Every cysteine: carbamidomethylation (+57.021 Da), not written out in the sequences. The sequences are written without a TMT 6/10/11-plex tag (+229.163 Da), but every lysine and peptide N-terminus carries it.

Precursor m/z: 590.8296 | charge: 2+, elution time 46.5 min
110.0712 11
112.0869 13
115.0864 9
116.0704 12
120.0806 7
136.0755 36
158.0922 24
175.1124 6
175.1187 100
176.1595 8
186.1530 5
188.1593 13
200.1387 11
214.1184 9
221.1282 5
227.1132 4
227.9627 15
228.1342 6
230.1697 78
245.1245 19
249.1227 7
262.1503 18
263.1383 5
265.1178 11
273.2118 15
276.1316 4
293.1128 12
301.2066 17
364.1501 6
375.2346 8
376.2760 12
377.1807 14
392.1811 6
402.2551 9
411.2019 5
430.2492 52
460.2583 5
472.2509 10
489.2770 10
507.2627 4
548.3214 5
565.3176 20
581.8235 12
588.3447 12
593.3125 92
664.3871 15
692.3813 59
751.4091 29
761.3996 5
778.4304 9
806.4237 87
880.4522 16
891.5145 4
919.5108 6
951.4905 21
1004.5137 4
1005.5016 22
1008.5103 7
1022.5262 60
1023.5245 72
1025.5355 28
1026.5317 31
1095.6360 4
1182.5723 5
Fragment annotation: 175.12 y1+ +R | 262.15 y2+ +S | 375.23 y3+ +I | 489.28 y4+ +N | 588.34 y5+ +V | 751.41 y6+ +Y | 880.45 y7+ +E | 301.21 b1+ +A | 430.25 b2+ +E | 593.31 b3+ +Y | 692.38 b4+ +V | 806.42 b5+ +N | 919.51 b6+ +I | 158.09 y1-NH3+ | 245.12 y2-NH3+ | 472.25 y4-NH3+ | 273.21 a1+ | 402.26 a2+ | 565.32 a3+ | 664.39 a4+ | 778.43 a5+ | 891.51 a6+ | 581.82 p-H2O++ | 200.14 internal-NI-CO | 214.12 internal-VN | 228.13 internal-NI | 263.14 internal-YV | 265.12 internal-EY-CO | 293.11 internal-EY | 377.18 internal-YVN | 392.18 internal-EYV | 112.09 imm. R-NH3 | 136.08 imm. Y | 230.17 cleaved tag
Proposed peptide: AEYVNISR, probability 99%
Modified residues: only the fixed ones; Formula: C49[13C]4H86N13[15N]O16; Precursor error: -0.4 ppm; Share of listed intensity explained: 68%; Cleavages seen: 7 of 7; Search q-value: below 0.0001; Observed mass: 1179.645 Da; Order taken from the database: none

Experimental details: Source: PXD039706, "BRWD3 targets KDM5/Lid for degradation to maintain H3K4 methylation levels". This one is from Drosophila melanogaster. Experimental condition: material: embryos; time: 18-24 h after egg laying; extract: anti-HA immunoprecipitation; mixed conditions: BRWD3-HA IP and Oregon-R control IP, 3 replicates each. The digestion used trypsin. Spectra were recorded on Orbitrap Fusion using HCD fragmentation.